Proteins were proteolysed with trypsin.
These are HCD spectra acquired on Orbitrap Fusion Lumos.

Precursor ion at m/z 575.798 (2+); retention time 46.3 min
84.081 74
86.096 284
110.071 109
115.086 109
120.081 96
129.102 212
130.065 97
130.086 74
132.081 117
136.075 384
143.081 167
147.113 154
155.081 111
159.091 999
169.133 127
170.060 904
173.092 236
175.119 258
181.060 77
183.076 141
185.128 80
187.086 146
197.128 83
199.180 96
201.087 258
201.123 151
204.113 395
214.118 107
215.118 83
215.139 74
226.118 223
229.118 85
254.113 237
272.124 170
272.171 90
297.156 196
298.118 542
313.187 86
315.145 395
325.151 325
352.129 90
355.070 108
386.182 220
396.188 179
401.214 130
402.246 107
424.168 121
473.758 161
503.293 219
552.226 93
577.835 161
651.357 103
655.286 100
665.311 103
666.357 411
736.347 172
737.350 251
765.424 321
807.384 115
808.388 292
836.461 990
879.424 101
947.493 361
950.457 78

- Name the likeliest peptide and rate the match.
    WQAVYTAGVR (fairly high)

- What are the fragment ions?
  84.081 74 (?)
86.096 284 (?)
110.071 109 (?)
115.086 109 (?)
120.081 96 (?)
129.102 212 (?)
130.065 97 (?)
130.086 74 (?)
132.081 117 (?)
136.075 384 (imm. Y)
143.081 167 (?)
147.113 154 (?)
155.081 111 (?)
159.091 999 (imm. W)
169.133 127 (?)
170.060 904 (?)
173.092 236 (?)
175.119 258 (y1)
181.060 77 (?)
183.076 141 (?)
185.128 80 (?)
187.086 146 (?)
197.128 83 (?)
199.180 96 (?)
201.087 258 (?)
201.123 151 (?)
204.113 395 (?)
214.118 107 (?)
215.118 83 (?)
215.139 74 (?)
226.118 223 (?)
229.118 85 (?)
254.113 237 (?)
272.124 170 (?)
272.171 90 (?)
297.156 196 (?)
298.118 542 (b2-NH3)
313.187 86 (?)
315.145 395 (b2)
325.151 325 (?)
352.129 90 (?)
355.070 108 (?)
386.182 220 (b3)
396.188 179 (?)
401.214 130 (?)
402.246 107 (y4)
424.168 121 (?)
473.758 161 (y9-H2O 2+)
503.293 219 (y5)
552.226 93 (?)
577.835 161 (?)
651.357 103 (?)
655.286 100 (?)
665.311 103 (?)
666.357 411 (y6)
736.347 172 (?)
737.350 251 (?)
765.424 321 (y7)
807.384 115 (?)
808.388 292 (?)
836.461 990 (y8)
879.424 101 (?)
947.493 361 (y9-NH3)
950.457 78 (?)

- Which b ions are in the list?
  b2 and b3.

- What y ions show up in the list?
  y1, y4, y5, y6, y7 and y8.